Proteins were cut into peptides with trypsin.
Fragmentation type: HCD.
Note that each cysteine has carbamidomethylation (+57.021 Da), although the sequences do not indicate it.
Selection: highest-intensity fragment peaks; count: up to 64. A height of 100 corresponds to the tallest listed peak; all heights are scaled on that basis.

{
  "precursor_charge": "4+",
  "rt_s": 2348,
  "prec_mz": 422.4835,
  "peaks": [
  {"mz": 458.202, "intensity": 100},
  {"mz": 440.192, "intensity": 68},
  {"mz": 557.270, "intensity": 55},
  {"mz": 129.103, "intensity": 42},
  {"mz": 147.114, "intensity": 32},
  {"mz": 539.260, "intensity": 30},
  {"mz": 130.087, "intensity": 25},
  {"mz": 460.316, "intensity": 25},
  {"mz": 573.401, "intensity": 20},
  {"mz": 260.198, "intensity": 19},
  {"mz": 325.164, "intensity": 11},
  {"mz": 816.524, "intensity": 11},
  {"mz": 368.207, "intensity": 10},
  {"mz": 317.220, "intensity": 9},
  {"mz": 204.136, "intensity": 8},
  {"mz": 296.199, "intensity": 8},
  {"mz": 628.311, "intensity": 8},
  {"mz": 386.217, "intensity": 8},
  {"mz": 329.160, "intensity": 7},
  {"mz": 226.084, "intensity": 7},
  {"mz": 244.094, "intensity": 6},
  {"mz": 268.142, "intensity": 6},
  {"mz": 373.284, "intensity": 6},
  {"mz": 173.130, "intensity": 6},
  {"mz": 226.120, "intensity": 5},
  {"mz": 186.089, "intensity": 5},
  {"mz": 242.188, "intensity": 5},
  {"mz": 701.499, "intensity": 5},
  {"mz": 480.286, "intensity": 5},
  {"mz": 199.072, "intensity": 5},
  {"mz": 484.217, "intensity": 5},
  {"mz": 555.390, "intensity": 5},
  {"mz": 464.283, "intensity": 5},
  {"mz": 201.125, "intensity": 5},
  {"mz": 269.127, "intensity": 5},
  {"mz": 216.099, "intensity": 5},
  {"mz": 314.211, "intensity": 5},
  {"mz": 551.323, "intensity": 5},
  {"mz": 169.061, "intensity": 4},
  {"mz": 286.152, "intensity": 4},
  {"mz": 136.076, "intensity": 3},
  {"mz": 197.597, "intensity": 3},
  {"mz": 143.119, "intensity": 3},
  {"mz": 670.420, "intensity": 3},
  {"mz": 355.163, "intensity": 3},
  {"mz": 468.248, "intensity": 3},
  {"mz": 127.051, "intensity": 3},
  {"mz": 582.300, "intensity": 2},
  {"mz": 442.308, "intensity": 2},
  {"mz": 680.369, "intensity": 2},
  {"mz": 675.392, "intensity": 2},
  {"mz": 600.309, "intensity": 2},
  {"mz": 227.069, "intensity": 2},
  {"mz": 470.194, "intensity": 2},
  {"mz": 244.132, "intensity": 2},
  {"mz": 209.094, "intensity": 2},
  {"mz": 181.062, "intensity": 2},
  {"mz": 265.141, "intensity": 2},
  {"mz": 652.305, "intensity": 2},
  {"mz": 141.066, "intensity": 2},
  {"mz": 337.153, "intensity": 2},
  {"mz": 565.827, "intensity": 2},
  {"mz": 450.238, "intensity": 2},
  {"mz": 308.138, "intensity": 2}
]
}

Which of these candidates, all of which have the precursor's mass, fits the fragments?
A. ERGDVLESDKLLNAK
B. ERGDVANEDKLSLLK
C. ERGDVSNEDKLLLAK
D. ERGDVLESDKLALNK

Choice B (ERGDVANEDKLSLLK). Matched b and y ions per candidate: 5 for A, 12 for B, 5 for C and 5 for D.

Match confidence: almost certain
Assignments: 147.114 y1, 260.198 y2, 373.284 y3, 460.316 y4, 573.401 y5, 701.499 y6, 816.524 y7, 565.827 y10^2, 286.152 b2, 458.202 b4, 557.270 b5, 628.311 b6, 129.103 y1-18, 130.087 y1-17, 242.188 y2-18, 442.308 y4-18, 555.390 y5-18, 464.283 y8-18^2, 268.142 b2-18, 269.127 b2-17, 325.164 b3-18, 440.192 b4-18, 539.260 b5-18, 173.130 LS-28 internal, 186.089 AN internal, 201.125 LS internal, 216.099 NE-28 internal, 226.084 NE-18 internal, 244.094 NE internal, 244.132 DK internal, 296.199 LSL-18 internal, 314.211 LSL internal, 329.160 RGD internal